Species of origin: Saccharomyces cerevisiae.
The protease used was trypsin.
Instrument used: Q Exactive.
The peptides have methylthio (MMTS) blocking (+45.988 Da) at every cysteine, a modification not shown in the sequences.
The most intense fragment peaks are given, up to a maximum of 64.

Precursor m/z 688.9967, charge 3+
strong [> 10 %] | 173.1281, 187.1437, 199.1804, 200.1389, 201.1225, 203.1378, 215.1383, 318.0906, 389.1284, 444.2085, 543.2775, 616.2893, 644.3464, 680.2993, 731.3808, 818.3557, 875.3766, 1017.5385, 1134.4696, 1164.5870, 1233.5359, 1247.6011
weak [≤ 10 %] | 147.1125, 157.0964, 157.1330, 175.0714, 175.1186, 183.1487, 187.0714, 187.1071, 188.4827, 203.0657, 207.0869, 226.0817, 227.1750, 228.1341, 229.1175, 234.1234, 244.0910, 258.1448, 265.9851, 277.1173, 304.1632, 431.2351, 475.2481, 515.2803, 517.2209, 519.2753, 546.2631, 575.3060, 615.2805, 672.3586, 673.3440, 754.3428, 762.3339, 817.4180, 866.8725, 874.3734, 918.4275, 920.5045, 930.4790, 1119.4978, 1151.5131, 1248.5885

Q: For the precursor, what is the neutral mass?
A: 2063.968 Da [(m/z − 1.00728) × 3].

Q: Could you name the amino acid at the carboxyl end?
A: Leucine or isoleucine, written L/I.

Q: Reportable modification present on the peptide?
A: Negative.

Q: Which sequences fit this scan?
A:
* SDDAKVEEAREEFENIAL (firm)

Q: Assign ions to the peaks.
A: 875.3766 [b15^2]; 203.1378 [y2]; 818.3557 [b14^2]; 318.0906 [b3]; 616.2893 [b6]; 389.1284 [b4]; 680.2993 [b12^2]; 203.0657 [b2]; 874.3734 [b8]; 517.2209 [b5]; 175.0714 [a2]

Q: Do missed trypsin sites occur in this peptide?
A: 2 (after K5 and R10).

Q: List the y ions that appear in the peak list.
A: y2.